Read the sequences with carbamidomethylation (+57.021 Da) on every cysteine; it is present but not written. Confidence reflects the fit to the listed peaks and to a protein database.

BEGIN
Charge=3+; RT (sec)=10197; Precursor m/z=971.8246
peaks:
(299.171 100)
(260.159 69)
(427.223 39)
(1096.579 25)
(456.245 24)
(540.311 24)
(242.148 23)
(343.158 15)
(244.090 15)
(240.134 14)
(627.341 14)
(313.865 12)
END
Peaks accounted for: {"y2 +LQ": 260.159, "b3 +NAI": 299.171, "b4 +Q": 427.223, "b5 +L": 540.311, "b6 +S": 627.341, "b10": 1096.579, "y2-H2O": 242.148, "int(NE)": 244.090, "int(VNE)": 343.158, "int(LVNE)": 456.245}
Possible sequences:
1) NAIQLSVEQLVNEMASDDNKINNLLQ | toss-up, 60%
2) something unlisted | toss-up, 40%

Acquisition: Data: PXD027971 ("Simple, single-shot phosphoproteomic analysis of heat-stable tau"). Organisms in this study: Macaca mulatta and Rattus norvegicus. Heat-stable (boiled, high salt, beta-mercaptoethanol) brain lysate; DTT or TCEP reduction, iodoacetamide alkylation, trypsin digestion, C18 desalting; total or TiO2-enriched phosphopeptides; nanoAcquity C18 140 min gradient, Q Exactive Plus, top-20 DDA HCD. Conditions of this sample: material: dorsolateral prefrontal cortex; time: 19.5 years of age; age group: aged, low tau phosphorylation; extract: heat-stable fraction, TiO2 phosphopeptide enrichment. Digested with trypsin.